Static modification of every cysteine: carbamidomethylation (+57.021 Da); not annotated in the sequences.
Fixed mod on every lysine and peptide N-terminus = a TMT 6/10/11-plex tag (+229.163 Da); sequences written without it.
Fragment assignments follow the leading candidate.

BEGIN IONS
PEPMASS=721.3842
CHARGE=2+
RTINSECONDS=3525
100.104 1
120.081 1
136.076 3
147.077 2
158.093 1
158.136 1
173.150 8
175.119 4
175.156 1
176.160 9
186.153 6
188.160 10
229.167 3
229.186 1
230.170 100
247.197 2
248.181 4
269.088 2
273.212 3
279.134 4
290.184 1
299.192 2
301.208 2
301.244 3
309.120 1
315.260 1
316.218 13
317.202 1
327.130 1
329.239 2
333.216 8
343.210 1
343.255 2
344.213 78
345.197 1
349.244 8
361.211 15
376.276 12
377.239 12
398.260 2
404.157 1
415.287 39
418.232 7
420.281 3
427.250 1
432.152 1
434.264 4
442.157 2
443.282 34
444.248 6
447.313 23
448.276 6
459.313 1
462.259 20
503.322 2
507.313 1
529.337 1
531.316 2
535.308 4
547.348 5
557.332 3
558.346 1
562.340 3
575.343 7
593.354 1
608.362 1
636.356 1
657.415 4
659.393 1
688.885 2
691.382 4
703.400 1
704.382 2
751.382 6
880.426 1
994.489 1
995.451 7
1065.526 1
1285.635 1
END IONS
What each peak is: y1 at 376.276, y2 at 447.313, y3 at 562.340, y4 at 691.382, y7 at 994.489, y8 at 1065.526, b1 at 377.239, b2 at 448.276, b3 at 535.308, b4 at 636.356, b5 at 751.382, b6 at 880.426, b7 at 995.451, a1 at 349.244, a2 at 420.281, a3 at 507.313, a4 at 608.362, imm(F) at 120.081, intact tag at 230.170
Peptide candidates:
  FASTDEDAK	confident, 99%
Molecular formula: C57[13C]8H102N12[15N]2O22
Precursor mass error: +2.5 ppm
Intensity explained: 36%
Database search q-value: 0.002
Specificity: one end was not made by the enzyme

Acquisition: Material from Emiliania huxleyi was analysed. The peptides result from digestion with trypsin. Acquisition: HCD on Q Exactive HF.